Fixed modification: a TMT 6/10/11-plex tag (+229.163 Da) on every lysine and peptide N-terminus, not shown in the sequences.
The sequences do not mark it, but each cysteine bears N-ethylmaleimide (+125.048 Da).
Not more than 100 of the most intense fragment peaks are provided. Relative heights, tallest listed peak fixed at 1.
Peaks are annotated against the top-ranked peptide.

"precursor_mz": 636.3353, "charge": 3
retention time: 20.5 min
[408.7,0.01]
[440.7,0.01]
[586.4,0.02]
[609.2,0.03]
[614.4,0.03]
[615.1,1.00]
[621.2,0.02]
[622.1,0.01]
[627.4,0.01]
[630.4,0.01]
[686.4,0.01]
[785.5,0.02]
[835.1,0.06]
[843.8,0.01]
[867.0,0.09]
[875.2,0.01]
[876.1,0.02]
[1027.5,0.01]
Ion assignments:
* 867.0 = b13^2
* 1027.5 = b7
Hits:
* QSLQVIESAM(ox)ERDR - 90%
Chemical formula: C75[13C]4H136N23[15N]O28S; Calculated mass: 1905.9781 Da; Mass error: +3.1 ppm; Share of listed intensity explained: 7%; Backbone bonds with an ion: 2 of 13; From protein: ATP-dependent Clp protease proteolytic subunit, mitochondrial (Clpp, O88696); Taxon: Mus musculus; Precursor neutral mass: 1905.984 Da

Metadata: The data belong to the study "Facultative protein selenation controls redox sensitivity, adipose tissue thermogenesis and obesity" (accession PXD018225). The sample under study is from Mus musculus. Proteins were digested with trypsin. Precursors were fragmented using CID; instrument: LTQ Orbitrap Velos. Expect fragment mass errors of up to 0.5 m/z.